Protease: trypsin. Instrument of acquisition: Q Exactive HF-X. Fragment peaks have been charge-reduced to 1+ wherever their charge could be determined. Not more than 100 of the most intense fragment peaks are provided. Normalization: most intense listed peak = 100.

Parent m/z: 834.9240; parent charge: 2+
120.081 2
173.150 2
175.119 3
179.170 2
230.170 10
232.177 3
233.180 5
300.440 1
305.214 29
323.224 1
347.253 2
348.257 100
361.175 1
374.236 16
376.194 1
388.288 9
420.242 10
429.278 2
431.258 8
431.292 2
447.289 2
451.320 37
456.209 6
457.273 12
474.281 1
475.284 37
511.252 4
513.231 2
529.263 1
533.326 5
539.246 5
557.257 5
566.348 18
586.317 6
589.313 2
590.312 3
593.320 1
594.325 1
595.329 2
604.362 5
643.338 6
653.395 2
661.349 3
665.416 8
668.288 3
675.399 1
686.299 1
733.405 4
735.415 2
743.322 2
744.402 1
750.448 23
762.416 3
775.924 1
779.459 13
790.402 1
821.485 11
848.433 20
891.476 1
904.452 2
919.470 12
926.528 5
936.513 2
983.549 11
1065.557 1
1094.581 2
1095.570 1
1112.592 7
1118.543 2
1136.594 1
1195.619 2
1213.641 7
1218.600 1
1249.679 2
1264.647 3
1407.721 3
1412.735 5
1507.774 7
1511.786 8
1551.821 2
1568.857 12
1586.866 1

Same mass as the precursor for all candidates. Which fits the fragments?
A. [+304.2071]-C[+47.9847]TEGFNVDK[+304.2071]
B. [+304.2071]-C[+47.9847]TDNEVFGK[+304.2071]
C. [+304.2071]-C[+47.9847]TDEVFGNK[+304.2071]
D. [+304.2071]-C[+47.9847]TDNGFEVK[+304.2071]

The answer is A. Matched ions (b and y): 12 for A, 5 for B, 5 for C and 5 for D.

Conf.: strong
Fragment ions: 451.320 -> y1, 566.348 -> y2, 665.416 -> y3, 779.459 -> y4, 926.528 -> y5, 983.549 -> y6, 1112.592 -> y7, 1213.641 -> y8, 456.209 -> b1, 557.257 -> b2, 686.299 -> b3, 743.322 -> b4, 1094.581 -> y7-H2O, 1095.570 -> y7-NH3, 1195.619 -> y8-H2O, 539.246 -> b2-H2O, 668.288 -> b3-H2O, 529.263 -> a2, 120.081 -> imm(F), 305.214 -> whole tag